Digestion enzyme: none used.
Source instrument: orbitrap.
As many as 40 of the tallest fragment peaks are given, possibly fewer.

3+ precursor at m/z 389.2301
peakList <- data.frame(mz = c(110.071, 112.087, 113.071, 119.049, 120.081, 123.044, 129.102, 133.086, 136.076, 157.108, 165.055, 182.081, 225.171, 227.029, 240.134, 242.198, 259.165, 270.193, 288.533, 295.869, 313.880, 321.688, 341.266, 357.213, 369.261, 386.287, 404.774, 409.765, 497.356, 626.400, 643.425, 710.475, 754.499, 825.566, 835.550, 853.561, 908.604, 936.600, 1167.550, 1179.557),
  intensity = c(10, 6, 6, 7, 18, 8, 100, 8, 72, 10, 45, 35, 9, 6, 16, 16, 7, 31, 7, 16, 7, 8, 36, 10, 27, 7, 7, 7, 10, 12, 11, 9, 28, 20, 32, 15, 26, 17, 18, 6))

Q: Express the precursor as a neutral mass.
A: That works out to 1164.668 Da: (m/z − 1.00728) × 3.

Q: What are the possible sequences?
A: RLVKEKVMY
Conf.: 99%

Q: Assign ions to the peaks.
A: 112.09: immonium R-NH3, 136.08: immonium Y, 182.08: y1, 242.20: a2, 270.19: b2, 341.27: a3, 357.21: int(VKE), 369.26: b3, 497.36: b4, 626.40: b5, 754.50: b6, 825.57: a7, 835.55: b7-H2O, 853.56: b7

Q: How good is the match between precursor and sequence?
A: The error is -0.4 ppm relative to the theoretical m/z of 389.2302.

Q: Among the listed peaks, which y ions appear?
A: y1.